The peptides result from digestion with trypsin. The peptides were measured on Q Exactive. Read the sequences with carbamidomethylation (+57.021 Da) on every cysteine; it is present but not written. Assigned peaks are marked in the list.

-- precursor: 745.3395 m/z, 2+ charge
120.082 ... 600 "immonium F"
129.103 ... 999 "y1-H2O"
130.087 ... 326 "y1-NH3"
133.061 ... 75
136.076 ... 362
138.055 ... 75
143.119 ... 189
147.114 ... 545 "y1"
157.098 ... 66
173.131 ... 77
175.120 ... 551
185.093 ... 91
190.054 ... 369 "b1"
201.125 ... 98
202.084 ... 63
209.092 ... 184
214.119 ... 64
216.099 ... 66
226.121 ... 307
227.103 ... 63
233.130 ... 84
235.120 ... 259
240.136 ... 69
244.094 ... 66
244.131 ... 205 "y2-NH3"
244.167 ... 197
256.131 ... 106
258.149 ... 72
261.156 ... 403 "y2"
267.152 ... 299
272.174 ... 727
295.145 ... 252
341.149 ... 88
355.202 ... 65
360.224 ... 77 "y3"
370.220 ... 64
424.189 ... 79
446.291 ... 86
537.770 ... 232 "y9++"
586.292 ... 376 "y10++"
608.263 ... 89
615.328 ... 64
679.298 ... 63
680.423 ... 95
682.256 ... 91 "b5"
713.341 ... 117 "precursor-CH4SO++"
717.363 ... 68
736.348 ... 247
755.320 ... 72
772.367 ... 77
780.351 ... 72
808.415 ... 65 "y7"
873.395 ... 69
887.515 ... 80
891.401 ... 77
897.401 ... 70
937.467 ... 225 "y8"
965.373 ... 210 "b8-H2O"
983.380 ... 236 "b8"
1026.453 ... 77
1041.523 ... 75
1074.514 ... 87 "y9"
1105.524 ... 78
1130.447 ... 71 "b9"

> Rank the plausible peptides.
[Acetyl]-M[Oxidation]EPHEAETFVNK
Estimated confidence: 0.99
Other possibilities: nothing close

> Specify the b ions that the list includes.
b1, b5, b8 and b9.

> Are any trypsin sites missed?
None present.

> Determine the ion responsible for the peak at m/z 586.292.
You are looking at y10++ at m/z 586.292, which corresponds to the last 10 residues (PHEAETFVNK), charge 2+.